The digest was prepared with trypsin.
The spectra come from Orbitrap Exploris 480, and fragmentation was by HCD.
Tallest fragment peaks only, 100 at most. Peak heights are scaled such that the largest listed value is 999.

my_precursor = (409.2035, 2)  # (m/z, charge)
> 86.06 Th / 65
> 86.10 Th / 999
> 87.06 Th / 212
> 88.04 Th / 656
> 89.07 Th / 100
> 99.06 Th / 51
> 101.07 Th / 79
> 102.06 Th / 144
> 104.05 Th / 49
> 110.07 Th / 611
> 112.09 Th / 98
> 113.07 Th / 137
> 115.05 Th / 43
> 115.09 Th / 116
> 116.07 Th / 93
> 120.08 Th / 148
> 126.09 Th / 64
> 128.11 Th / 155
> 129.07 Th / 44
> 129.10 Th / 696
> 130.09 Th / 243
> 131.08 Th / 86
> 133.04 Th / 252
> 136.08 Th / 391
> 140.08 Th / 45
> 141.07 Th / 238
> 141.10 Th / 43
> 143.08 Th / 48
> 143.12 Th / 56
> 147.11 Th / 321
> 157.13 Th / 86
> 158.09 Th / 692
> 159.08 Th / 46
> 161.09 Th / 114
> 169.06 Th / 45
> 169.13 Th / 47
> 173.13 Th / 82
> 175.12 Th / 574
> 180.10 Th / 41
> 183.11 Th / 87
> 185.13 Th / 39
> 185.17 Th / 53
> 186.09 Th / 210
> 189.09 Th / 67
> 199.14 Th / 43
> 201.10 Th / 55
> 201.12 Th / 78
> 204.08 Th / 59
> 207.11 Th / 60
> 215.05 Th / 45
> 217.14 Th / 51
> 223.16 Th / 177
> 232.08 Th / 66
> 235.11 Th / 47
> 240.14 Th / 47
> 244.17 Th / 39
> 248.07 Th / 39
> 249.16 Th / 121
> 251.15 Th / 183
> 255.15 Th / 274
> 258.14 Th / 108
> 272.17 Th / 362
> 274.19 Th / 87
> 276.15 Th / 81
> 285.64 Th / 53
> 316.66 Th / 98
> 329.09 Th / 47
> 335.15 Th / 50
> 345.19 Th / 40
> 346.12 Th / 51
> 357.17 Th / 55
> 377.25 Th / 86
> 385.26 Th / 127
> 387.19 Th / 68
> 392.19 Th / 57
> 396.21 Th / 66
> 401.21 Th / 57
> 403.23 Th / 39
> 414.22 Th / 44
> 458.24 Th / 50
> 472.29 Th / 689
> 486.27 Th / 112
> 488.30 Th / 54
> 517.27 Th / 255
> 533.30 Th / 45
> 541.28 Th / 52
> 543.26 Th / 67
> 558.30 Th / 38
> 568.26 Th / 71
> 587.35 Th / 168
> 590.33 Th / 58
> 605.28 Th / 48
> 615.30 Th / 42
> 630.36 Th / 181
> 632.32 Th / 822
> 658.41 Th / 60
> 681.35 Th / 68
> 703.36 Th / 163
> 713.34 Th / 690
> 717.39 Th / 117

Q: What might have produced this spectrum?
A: NAC[Carbamidomethyl]SLPR
How sure: 99%
Also possible: nothing close

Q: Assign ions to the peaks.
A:
ion	m/z
y1	175.12
y2	272.17
y3	385.26
y4	472.29
y5	632.32
y6	703.36
b2	186.09
b3	346.12
y2-NH3	255.15
y5-NH3	615.30
b2-NH3	169.06
b3-NH3	329.09
a1	87.06
a2	158.09
immonium L/I	86.10
immonium R-NH3	112.09
immonium C(cam)	133.04

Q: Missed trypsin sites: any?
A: No.